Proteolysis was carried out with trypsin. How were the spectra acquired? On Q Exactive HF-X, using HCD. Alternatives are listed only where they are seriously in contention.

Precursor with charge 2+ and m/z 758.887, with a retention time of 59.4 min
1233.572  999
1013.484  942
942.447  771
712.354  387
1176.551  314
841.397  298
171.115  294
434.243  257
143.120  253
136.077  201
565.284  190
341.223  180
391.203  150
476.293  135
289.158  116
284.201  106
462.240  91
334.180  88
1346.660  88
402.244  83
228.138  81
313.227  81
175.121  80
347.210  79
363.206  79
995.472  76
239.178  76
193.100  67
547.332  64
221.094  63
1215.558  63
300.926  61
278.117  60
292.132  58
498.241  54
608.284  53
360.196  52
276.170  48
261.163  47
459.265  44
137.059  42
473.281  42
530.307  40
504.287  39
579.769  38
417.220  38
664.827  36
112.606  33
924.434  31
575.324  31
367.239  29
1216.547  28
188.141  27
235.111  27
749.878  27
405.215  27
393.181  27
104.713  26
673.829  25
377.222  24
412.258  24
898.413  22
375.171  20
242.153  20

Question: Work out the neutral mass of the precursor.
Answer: Neutral mass: 1515.759 Da; formula: (m/z − 1.00728) × 2.

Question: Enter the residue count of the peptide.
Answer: Length: 14 residues.

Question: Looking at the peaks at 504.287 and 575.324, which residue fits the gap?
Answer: The spacing comes out at 71.037. That corresponds to alanine (A), residue mass 71.037.

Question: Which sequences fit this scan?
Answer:
1) GLIGYATEFMSATR (confidence 99%)

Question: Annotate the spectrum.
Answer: imm Y = 136.08, a2 = 143.12, b2 = 171.12, y1 = 175.12, internal GY-CO = 193.10, internal GY = 221.09, internal YA = 235.11, y2 = 276.17, b3 = 284.20, internal GYA = 292.13, a4 = 313.23, internal IGY = 334.18, b4 = 341.22, y3 = 347.21, internal GYAT = 393.18, internal IGYA = 405.22, y4 = 434.24, a5 = 476.29, y9-H2O²⁺ = 498.24, b5 = 504.29, a6 = 547.33, y5 = 565.28, b6 = 575.32, y10-H2O²⁺ = 579.77, y11-H2O²⁺ = 608.28, y12-H2O²⁺ = 664.83, y12²⁺ = 673.83, y6 = 712.35, precursor-H2O²⁺ = 749.88, y7 = 841.40, y8-H2O = 924.43, y8 = 942.45, y9-H2O = 995.47, y9 = 1013.48, y10 = 1176.55, y11-H2O = 1215.56, y11-NH3 = 1216.55, y11 = 1233.57, y12 = 1346.66

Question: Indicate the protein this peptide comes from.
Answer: Large ribosomal subunit assembly factor BipA (typA, A0A9Q3SWS9, Leuconostoc gasicomitatum), residues 451 to 464.

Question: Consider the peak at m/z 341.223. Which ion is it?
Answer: The signal at m/z 341.223 corresponds to b4, namely the first 4 residues (GLIG), charge 1+.